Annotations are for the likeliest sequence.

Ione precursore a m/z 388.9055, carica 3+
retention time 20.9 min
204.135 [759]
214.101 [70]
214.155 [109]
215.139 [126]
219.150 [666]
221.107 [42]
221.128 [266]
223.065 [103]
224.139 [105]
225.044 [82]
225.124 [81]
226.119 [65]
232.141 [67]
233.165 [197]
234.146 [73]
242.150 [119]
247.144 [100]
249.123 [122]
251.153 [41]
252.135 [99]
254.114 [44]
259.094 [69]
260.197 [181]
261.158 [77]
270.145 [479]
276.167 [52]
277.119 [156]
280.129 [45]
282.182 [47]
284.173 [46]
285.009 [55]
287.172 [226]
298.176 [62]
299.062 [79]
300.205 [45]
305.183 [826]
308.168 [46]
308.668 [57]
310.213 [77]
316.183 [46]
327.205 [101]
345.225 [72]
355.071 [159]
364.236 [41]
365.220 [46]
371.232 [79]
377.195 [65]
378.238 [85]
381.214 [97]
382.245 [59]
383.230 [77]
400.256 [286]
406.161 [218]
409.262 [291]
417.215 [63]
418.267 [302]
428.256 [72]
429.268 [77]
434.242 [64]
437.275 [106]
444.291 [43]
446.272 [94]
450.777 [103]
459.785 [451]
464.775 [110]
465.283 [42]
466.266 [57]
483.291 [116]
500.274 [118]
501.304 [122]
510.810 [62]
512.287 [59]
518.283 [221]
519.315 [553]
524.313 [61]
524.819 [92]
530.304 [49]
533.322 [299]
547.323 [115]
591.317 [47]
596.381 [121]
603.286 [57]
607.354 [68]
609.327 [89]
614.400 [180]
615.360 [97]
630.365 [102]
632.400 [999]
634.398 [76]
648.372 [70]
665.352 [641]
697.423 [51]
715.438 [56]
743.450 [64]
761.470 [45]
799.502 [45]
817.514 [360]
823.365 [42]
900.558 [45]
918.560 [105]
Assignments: y2 at 204.135, y3 at 305.183, y4 at 418.267, y5 at 519.315, y6 at 632.400, y7 at 817.514, y7 2+ at 409.262, y8 at 918.560, y8 2+ at 459.785, y9 2+ at 533.322, b2 at 247.144, y3-H2O at 287.172, y4-H2O at 400.256, y5-H2O at 501.304, y5-H2O 2+ at 251.153, y7-H2O at 799.502, y8-H2O at 900.558, y8-H2O 2+ at 450.777, y9-H2O 2+ at 524.313, b6-H2O 2+ at 365.220, a2 at 219.150, precursor-NH3 3+ at 383.230, internal-LT at 215.139, internal-FT-CO at 221.128, internal-FT at 249.123, internal-FTK(cam) at 434.242, internal-FTK(cam)L at 547.323
Sequence: VFTK(cam)LTLTGK - 90%
PTMs: carbamidomethylation on K4
Monoisotopic mass: 1163.6914 Da
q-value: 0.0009
From protein: Apolipophorin isoform X1 (LOC113521068, A0A6J1X726)
Taxon: Galleria mellonella

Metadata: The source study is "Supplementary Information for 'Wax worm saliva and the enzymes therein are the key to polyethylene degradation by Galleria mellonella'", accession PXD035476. The sample was taken from Galleria mellonella. Experimental condition: material: saliva; time: larva; medium: beeswax. Protein digestion was performed with trypsin. Measurements were performed with Q Exactive HF as the instrument.